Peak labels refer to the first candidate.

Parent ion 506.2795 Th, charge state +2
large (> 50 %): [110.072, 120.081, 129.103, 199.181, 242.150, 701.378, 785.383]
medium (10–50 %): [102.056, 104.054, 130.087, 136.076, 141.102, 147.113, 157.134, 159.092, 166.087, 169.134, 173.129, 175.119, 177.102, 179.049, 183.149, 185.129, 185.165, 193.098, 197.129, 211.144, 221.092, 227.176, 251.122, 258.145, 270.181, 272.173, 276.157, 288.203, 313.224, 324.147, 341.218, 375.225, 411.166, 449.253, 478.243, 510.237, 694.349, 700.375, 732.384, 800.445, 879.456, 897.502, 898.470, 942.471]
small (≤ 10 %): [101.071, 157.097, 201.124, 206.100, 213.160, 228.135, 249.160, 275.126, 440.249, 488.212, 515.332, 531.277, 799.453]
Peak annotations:
147.11 → y1
276.16 → y2
375.23 → y3
785.38 → y6
898.47 → y7
227.18 → b2
129.10 → y1-H2O
130.09 → y1-NH3
258.15 → y2-H2O
199.18 → a2
411.17 → GYW(kyn) internal
510.24 → GYW(kyn)V internal
102.06 → Imm-E
136.08 → Imm-Y
159.09 → Imm-W
ID: IIGYW(kyn)VEK [good]
Formula: C49H74N10O13
Precursor error: +0.8 ppm
Share of listed intensity explained: 33%
Bonds covered: 5 of 7
Source protein: Titin (TTN, Q8WZ42)
Protein positions: 29799-29806
Taxon: Homo sapiens
Observed mass: 1010.544 Da

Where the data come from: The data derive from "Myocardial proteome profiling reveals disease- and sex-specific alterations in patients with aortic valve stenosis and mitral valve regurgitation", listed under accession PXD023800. The biological material was derived from Homo sapiens. The sample: run type: pooled QC; method: Q Exactive HF-X, label-free data-dependent acquisition, unfractionated. Cleaved with trypsin. Spectra were acquired by HCD fragmentation.